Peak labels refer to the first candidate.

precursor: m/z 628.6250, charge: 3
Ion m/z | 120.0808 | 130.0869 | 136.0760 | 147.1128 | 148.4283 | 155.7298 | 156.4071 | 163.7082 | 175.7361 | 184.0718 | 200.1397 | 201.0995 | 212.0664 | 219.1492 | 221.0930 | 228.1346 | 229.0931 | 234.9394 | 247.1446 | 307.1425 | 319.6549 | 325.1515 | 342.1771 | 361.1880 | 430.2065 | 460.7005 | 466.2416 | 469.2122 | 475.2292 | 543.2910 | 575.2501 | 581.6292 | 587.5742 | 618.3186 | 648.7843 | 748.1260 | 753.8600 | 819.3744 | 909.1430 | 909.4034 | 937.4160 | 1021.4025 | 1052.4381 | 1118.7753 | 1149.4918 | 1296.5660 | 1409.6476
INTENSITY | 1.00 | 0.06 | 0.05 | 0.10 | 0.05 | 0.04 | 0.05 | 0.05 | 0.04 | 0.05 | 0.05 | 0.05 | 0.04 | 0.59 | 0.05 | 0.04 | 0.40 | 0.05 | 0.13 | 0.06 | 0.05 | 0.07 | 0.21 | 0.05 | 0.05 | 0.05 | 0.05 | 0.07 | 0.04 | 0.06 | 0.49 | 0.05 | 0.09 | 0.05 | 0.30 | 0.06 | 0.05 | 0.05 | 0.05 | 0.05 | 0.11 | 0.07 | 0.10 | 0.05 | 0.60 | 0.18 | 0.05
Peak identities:
- F immonium, 120.0808
- y1-NH3, 130.0869
- y1, 147.1128
- internal-NI-CO, 200.1397
- internal-NN-CO, 201.0995
- a2, 219.1492
- internal-NI, 228.1346
- internal-NN, 229.0931
- b2, 247.1446
- y2, 307.1425
- internal-NNI, 342.1771
- b3, 361.1880
- y6-NH3++, 460.7005
- y6++, 469.2122
- b4, 475.2292
- y8++, 575.2501
- y9++, 648.7843
- y12++, 819.3744
- y6, 937.4160
- y7, 1052.4381
- y8, 1149.4918
- y9, 1296.5660
- y10, 1409.6476
Likeliest peptide: FVNNIFPDQC[Carbamidomethyl]RWC[Carbamidomethyl]K (confidence 0.99)
Modifications: carbamidomethylation on C10 and carbamidomethylation on C13
Precursor error: -4.0 ppm
Matched intensity: 79%
Bonds covered: 9 of 13
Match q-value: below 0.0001
From protein: Zinc finger MYM-type protein 3 isoform X1 (LOC113499467, A0A7E5W553)
Residues: 888-901
Organism: Trichoplusia ni

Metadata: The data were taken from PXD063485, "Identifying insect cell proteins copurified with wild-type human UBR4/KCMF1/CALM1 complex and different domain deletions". Species sampled: Trichoplusia ni. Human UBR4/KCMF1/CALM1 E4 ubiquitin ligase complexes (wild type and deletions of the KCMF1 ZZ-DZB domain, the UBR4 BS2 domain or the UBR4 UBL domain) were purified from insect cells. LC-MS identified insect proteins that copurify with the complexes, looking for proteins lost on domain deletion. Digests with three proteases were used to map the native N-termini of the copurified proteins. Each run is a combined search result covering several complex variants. The peptides come from proteins digested with trypsin. The instrument in this experiment was Orbitrap Exploris 480; ions were fragmented by HCD.